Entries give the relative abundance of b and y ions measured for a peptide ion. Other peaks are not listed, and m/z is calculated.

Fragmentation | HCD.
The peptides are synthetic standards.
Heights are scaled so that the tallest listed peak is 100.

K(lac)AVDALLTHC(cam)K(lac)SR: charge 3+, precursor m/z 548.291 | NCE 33
[175.119,49.0%] y1
[262.151,18.4%] y2
[272.160,100.0%] b2
[311.652,2.9%] y4++
[371.229,76.9%] b3
[462.267,29.7%] y3
[486.256,11.9%] b4
[557.293,16.9%] b5
[670.377,14.1%] b6

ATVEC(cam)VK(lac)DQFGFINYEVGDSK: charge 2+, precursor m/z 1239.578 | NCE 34
[147.113,21.1%] y1
[173.092,15.1%] b2
[234.145,90.0%] y2
[272.160,14.8%] b3
[349.172,19.8%] y3
[401.203,27.7%] b4
[406.193,97.8%] y4
[505.262,100.0%] y5
[634.304,65.6%] y6
[797.368,56.4%] y7
[911.411,80.8%] y8
[1024.495,41.7%] y9
[1171.563,20.2%] y10
[1228.584,68.8%] y11
[1375.653,36.6%] y12
[1503.711,10.7%] y13
[1618.738,24.7%] y14
[1818.854,22.0%] y15

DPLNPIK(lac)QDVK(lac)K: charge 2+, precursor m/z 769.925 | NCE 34
[147.113,12.3%] y1
[213.087,35.4%] b2
[326.171,33.9%] b3
[347.229,25.0%] y2
[440.214,28.2%] b4
[446.297,11.7%] y3
[537.267,4.2%] b5
[550.322,18.3%] y8++
[561.324,13.0%] y4
[650.351,1.9%] b6
[689.383,17.3%] y5
[850.467,2.4%] b7
[889.499,37.0%] y6
[1002.583,8.7%] y7
[1099.636,100.0%] y8
[1192.621,1.3%] b10
[1213.679,23.8%] y9
[1326.763,4.8%] y10

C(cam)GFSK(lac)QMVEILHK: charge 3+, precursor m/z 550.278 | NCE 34
[147.113,32.1%] y1
[284.172,85.5%] y2
[320.195,6.2%] y5++
[369.729,10.7%] y6++
[397.256,49.2%] y3
[435.249,5.9%] y7++
[510.340,34.5%] y4
[599.337,9.5%] y9++
[639.382,100.0%] y5
[642.853,5.1%] y10++
[738.451,84.2%] y6
[869.491,53.7%] y7
[997.550,8.8%] y8

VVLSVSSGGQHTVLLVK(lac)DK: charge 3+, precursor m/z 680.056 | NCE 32
[147.113,46.9%] y1
[199.144,100.0%] b2
[262.140,17.9%] y2
[312.228,8.2%] b3
[394.250,2.0%] y6++
[462.256,34.9%] y3
[494.308,0.7%] y8++
[561.324,9.9%] y4
[626.338,1.6%] b13++
[672.393,0.8%] b7
[674.408,17.3%] y5
[683.888,5.2%] y12++
[727.404,13.1%] y13++
[770.920,53.8%] y14++
[787.492,12.5%] y6
[820.454,22.6%] y15++
[863.970,32.5%] y16++
[886.561,8.8%] y7
[920.512,59.4%] y17++
[970.047,3.1%] y18++
[987.608,7.8%] y8
[1124.667,6.7%] y9
[1251.669,0.6%] b13
[1252.726,1.8%] y10
[1309.747,2.0%] y11
[1366.769,4.8%] y12
[1453.801,1.2%] y13

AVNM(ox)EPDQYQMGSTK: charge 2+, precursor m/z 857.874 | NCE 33
[147.113,5.5%] y1
[171.113,10.7%] b2
[248.160,9.9%] y2
[285.156,29.0%] b3
[335.193,7.6%] y3
[392.214,21.5%] y4
[432.191,9.9%] b4
[523.254,26.5%] y5
[561.234,5.0%] b5
[577.761,6.9%] y10++
[651.313,13.2%] y6
[814.376,15.1%] y7
[942.435,14.7%] y8
[1057.462,8.8%] y9
[1154.515,100.0%] y10
[1283.557,16.6%] y11

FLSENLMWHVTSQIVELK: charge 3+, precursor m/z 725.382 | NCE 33
[147.113,48.1%] y1
[260.197,63.7%] y2
[261.160,65.1%] b2
[348.192,7.1%] b3
[389.239,30.5%] y3
[488.308,25.7%] y4
[577.332,26.3%] y10++
[601.392,9.8%] y5
[670.372,17.6%] y11++
[729.451,6.5%] y6
[735.892,13.8%] y12++
[792.434,10.2%] y13++
[816.483,15.3%] y7
[849.456,16.5%] y14++
[913.977,7.1%] y15++
[917.530,78.5%] y8
[957.493,100.0%] y16++
[1014.035,7.5%] y17++
[1014.517,19.3%] b17++
[1016.599,73.9%] y9
[1153.658,80.5%] y10
[1339.737,58.4%] y11
[1470.777,22.0%] y12

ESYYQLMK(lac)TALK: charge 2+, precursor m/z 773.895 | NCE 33
[147.113,30.3%] y1
[217.082,27.4%] b2
[260.197,24.1%] y2
[331.234,29.4%] y3
[380.145,21.6%] b3
[432.282,58.2%] y4
[543.209,1.4%] b4
[584.326,1.4%] y9++
[632.398,60.0%] y5
[671.267,2.0%] b5
[763.438,89.8%] y6
[784.351,2.4%] b6
[876.522,100.0%] y7
[1004.581,60.6%] y8
[1167.644,38.5%] y9
[1330.708,5.8%] y10
[1417.740,1.2%] y11

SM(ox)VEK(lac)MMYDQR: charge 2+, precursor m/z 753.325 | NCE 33
[175.119,18.1%] y1
[235.075,88.8%] b2
[303.178,100.0%] y2
[334.143,26.1%] b3
[418.204,12.4%] y3
[463.186,11.0%] b4
[463.195,11.0%] b7++
[522.236,1.8%] y7++
[581.268,20.5%] y4
[663.302,6.0%] b5
[712.308,39.5%] y5
[794.342,3.0%] b6
[843.349,65.0%] y6
[925.383,1.6%] b7
[1043.465,56.8%] y7
[1172.507,69.4%] y8
[1271.576,61.6%] y9

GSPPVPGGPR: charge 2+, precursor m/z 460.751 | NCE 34
[145.061,2.6%] b2
[175.119,3.8%] y1
[242.114,1.0%] b3
[242.137,13.3%] y5++
[272.172,0.3%] y2
[291.672,1.9%] y6++
[329.193,0.9%] y3
[339.166,1.3%] b4
[340.198,8.1%] y7++
[386.215,2.8%] y4
[388.724,96.1%] y8++
[432.240,0.7%] y9++
[438.235,1.1%] b5
[483.267,80.8%] y5
[582.336,13.3%] y6
[679.389,100.0%] y7
[776.441,14.4%] y8